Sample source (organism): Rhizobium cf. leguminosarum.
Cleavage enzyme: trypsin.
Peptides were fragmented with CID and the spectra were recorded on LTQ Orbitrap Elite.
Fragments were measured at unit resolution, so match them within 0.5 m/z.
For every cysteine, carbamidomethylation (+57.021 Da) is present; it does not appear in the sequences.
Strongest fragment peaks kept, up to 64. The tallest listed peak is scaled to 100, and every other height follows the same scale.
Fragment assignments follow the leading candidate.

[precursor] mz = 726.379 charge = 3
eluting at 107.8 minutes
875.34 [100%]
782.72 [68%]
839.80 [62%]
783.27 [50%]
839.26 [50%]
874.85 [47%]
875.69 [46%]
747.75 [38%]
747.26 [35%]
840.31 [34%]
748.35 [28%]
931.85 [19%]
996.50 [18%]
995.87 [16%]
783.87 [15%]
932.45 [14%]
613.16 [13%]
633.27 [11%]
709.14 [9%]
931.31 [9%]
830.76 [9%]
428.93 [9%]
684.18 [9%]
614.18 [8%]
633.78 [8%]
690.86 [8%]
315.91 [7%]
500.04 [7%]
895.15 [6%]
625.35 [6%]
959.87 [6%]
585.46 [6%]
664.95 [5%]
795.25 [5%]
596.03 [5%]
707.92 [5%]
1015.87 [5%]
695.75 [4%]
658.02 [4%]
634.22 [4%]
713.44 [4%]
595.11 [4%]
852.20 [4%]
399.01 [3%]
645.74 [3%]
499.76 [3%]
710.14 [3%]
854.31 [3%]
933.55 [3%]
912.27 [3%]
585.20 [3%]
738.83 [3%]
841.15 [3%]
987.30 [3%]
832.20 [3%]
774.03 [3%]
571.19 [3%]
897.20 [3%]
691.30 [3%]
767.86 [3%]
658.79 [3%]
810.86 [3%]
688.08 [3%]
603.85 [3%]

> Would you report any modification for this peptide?
No modifications to list.

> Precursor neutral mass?
Taking the proton mass 1.00728 off the m/z and then multiplying by 3 gives 2176.115 Da.

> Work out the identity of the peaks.
y10^2 633.27; y12^2 747.75; y13^2 782.72; y14^2 839.80; y15^2 875.34; y16^2 931.85; y17^2 996.50; b3 315.91; b4 428.93; b5 500.04; b6 613.16; b7 684.18; b9 912.27; y14-H2O^2 or y14-NH3^2 830.76

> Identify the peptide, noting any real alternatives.
GEEIALADLPELEQLMLHR
Est. probability: 99%

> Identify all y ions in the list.
y10, y12, y13, y14, y15, y16 and y17.